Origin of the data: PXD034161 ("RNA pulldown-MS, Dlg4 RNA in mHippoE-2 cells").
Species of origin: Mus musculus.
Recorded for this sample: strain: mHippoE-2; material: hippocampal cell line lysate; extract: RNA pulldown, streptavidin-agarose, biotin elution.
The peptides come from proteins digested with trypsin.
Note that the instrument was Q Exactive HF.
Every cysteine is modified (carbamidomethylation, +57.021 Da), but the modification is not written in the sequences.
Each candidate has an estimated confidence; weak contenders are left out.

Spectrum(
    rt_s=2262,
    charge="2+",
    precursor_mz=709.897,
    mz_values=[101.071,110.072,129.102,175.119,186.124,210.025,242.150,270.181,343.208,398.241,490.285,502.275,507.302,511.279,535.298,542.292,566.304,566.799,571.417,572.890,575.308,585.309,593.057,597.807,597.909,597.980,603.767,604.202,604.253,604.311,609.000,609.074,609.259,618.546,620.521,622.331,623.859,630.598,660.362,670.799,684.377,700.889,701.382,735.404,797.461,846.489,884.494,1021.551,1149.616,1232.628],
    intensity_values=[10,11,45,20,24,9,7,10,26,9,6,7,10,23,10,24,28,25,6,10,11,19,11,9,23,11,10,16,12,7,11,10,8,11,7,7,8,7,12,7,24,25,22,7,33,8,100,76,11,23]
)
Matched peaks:
884.494: y8
1021.551: y9
129.102: a2
797.461: y7
566.304: y10-H2O++
343.208: y3
700.889: precursor-H2O++
566.799: y10-NH3++
684.377: y6
511.279: y9++
701.382: precursor-NH3++
175.119: y1
585.309: y5
660.362: y12++
1149.616: y10
575.308: y10++
110.072: imm. H
535.298: b5
507.302: a5
101.071: imm. Q
270.181: b3
398.241: b4
502.275: y9-H2O++
242.150: int IQ
622.331: b6
Peptide call: VGIQHSLVNQPAR - 0.99
Elemental formula: C61H103N21O18; Calculated monoisotopic mass: 1417.7790 Da; Cleavages seen: 9 of 12; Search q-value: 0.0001; Species: Mus musculus; Residues whose order the peaks leave open: G2-I3, N9-Q10, P11-A12